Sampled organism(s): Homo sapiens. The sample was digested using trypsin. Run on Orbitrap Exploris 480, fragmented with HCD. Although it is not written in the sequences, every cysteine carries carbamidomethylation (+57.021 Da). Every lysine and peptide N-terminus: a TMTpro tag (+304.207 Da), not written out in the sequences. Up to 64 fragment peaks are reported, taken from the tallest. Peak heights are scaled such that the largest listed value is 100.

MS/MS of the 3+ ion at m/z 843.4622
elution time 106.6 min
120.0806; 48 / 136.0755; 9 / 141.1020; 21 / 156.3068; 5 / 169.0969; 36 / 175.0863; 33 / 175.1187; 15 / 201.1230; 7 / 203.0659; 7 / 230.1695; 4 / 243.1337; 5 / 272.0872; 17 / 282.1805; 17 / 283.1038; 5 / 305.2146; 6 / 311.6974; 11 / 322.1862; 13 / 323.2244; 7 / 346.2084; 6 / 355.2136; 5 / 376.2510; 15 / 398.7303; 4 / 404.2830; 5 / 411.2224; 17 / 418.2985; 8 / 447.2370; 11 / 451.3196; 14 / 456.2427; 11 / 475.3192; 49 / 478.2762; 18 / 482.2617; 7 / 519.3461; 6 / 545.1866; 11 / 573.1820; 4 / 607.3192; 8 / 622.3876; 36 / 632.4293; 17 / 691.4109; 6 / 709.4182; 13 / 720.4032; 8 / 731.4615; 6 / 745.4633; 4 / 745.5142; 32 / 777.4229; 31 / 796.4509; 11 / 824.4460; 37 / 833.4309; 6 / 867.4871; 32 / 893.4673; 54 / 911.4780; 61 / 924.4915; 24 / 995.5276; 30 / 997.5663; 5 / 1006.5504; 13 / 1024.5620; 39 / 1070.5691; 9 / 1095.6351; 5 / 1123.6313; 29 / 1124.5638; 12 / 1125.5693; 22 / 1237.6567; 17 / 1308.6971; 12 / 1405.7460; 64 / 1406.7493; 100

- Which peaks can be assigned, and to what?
  y1 (175.1187) | y2 (322.1862) | y4 (478.2762) | y5 (607.3192) | y6 (720.4032) | y7 (777.4229) | y8 (924.4915) | y9 (995.5276) | y10 (1124.5638) | y11 (1237.6567) | y12 (1308.6971) | y13 (1405.7460) | b1 (376.2510) | b2 (475.3192) | b3 (622.3876) | b4 (709.4182) | b5 (824.4460) | b6 (911.4780) | b7 (1024.5620) | b8 (1123.6313) | b4-H2O (691.4109) | b6-H2O (893.4673) | b7-H2O (1006.5504) | a5 (796.4509) | a8 (1095.6351) | internal PA-CO (141.1020) | internal PA (169.0969) | internal SL (201.1230) | internal SD (203.0659) | internal LE (243.1337) | internal PAL (282.1805) | internal PALE (411.2224) | internal PALEA (482.2617) | imm. F (120.0806) | cleaved tag (305.2146) | y13 iso1 (1406.7493)

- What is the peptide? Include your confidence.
  1. AVFSDSLVPALEAFGLEGVFR (secure)

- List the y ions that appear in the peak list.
  y1, y2, y4, y5, y6, y7, y8, y9, y10, y11, y12 and y13.

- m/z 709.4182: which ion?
  The ion at m/z 709.4182 is b4, corresponding to the first 4 residues (AVFS), charge 1+.